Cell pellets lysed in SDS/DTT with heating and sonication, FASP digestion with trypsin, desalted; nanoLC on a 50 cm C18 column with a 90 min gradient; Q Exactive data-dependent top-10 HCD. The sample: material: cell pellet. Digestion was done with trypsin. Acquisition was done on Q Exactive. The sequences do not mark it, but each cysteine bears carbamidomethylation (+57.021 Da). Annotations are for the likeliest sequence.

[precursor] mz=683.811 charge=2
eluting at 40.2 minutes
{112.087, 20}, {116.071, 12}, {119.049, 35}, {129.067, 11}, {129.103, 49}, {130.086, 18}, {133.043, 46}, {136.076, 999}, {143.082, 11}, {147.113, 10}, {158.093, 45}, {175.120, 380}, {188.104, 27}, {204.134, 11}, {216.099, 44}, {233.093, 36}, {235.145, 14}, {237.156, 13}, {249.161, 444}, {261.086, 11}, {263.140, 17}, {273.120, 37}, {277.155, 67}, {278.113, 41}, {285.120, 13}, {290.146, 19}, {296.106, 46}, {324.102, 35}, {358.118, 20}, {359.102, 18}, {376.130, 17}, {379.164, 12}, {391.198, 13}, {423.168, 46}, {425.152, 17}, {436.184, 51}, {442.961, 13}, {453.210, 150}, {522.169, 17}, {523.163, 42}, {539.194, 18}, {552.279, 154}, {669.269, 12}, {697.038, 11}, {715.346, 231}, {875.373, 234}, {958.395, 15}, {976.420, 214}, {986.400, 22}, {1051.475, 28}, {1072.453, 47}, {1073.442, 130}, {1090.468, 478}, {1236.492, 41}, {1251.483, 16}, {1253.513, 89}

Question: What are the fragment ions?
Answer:
ion	m/z
y1	175.120
y2	290.146
y3	453.210
y4	552.279
y5	715.346
y6	875.373
y7	976.420
y8	1090.468
b2	277.155
b3	391.198
y1-NH3	158.093
y2-NH3	273.120
y3-NH3	436.184
y8-H2O	1072.453
y8-NH3	1073.442
y9-NH3	1236.492
a2	249.161
int(NT-CO)	188.104
int(NT)	216.099
int(YV-CO)	235.145
int(YV)	263.140
int(YN)	278.113
int(CY-CO)	296.106
int(CY)	324.102
int(NTC-H2O)	358.118
int(NTC)	376.130
int(YNT)	379.164
int(CYV)	423.168
int(TCY)	425.152
int(YNTC)	539.194
imm R-NH3	112.087
imm C(cam)	133.043
imm Y	136.076

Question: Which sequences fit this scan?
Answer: LYNTCYVYDR
Match probability: 0.99
Other candidates: none close

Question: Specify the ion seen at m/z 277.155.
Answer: Assignment for m/z 277.155: b2, i.e. the first 2 residues (LY), charge 1+.

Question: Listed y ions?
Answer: y1, y2, y3, y4, y5, y6, y7 and y8.